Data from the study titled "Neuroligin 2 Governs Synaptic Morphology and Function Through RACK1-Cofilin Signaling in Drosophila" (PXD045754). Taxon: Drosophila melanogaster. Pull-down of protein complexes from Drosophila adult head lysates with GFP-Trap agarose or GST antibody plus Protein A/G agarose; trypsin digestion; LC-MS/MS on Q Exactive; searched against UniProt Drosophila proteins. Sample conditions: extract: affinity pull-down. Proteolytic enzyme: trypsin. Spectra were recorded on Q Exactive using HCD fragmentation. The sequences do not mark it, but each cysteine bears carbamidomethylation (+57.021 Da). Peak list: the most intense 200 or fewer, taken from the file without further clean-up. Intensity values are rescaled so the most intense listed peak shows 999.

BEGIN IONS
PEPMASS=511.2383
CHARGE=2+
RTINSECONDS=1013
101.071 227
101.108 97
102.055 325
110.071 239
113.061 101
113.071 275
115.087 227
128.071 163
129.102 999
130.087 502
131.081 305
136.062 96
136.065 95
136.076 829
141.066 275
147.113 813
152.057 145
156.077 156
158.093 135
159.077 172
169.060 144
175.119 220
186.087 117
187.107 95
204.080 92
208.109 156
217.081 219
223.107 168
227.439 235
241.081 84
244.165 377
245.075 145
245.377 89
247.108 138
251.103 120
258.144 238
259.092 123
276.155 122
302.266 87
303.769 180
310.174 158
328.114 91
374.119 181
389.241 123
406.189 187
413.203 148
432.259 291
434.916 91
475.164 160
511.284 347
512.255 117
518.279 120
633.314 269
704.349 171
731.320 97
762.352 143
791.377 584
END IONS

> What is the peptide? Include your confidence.
GTTDEELEK
Posterior probability: 0.99
Other candidates: none

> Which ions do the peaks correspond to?
101.108 is imm K; 102.055 is imm E; 129.102 is y1-H2O; 130.087 is y1-NH3; 131.081 is a2; 141.066 is b2-H2O; 147.113 is y1; 159.077 is b2; 258.144 is y2-H2O; 276.155 is y2; 374.119 is int(DEE); 389.241 is y3; 475.164 is int(TDEE); 518.279 is y4; 762.352 is y6

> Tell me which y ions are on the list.
y1, y2, y3, y4 and y6.

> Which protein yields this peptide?
Cullin-4A (Cul4, Q5BI50), residues 484 to 492.

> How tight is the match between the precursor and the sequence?
The error is +0.9 ppm relative to the theoretical m/z of 511.2378.